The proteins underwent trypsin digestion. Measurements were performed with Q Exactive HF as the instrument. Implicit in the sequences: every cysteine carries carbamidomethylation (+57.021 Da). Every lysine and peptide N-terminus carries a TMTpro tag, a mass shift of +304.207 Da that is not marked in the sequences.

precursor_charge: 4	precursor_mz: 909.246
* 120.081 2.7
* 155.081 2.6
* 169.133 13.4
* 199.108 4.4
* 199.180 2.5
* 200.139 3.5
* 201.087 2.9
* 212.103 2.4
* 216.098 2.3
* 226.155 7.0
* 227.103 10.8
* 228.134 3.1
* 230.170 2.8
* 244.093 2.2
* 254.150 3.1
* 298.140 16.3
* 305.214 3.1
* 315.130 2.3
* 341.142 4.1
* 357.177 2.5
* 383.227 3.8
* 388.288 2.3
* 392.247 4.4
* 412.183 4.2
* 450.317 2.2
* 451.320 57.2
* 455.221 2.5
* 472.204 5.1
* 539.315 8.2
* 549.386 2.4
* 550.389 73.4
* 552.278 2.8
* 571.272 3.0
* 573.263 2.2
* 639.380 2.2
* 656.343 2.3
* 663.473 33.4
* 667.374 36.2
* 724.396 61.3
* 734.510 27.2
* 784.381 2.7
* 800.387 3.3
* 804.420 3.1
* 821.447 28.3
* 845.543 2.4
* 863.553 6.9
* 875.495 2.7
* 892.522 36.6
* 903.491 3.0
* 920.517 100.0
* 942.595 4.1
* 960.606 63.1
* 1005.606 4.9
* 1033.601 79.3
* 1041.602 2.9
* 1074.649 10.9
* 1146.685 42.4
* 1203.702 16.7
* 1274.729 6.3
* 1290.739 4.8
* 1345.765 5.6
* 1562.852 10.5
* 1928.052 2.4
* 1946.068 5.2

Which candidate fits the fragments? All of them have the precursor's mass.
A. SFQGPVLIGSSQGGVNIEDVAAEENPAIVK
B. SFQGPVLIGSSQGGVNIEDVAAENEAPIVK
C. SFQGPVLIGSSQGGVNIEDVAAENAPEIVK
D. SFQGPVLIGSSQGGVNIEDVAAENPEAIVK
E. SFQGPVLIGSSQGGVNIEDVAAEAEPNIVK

D: SFQGPVLIGSSQGGVNIEDVAAENPEAIVK. Matched b and y ions stand at 19 for A, 19 for B, 19 for C, 21 for D and 18 for E.

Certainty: very strong, 99%
Identified fragments: 451.320 (y1); 550.389 (y2); 663.473 (y3); 734.510 (y4); 863.553 (y5); 960.606 (y6); 1074.649 (y7); 1274.729 (y9); 1345.765 (y10); 392.247 (b1); 539.315 (b2); 667.374 (b3); 724.396 (b4); 821.447 (b5); 920.517 (b6); 1033.601 (b7); 1146.685 (b8); 1203.702 (b9); 1290.739 (b10); 1562.852 (b13); 1946.068 (b17); 845.543 (y5-H2O); 942.595 (y6-H2O); 804.420 (b5-NH3); 903.491 (b6-NH3); 1928.052 (b17-H2O); 639.380 (a3); 892.522 (a6); 1005.606 (a7); 155.081 (internal GP); 199.108 (internal PE-CO); 200.139 (internal NI-CO); 201.087 (internal AE); 212.103 (internal NP); 216.098 (internal SQ); 227.103 (internal PE); 228.134 (internal NI); 244.093 (internal EN); 254.150 (internal GPV); 298.140 (internal PEA); 315.130 (internal AEN); 357.177 (internal NIE); 412.183 (internal AENP); 472.204 (internal NIED); 120.081 (F immonium); 305.214 (tag ion)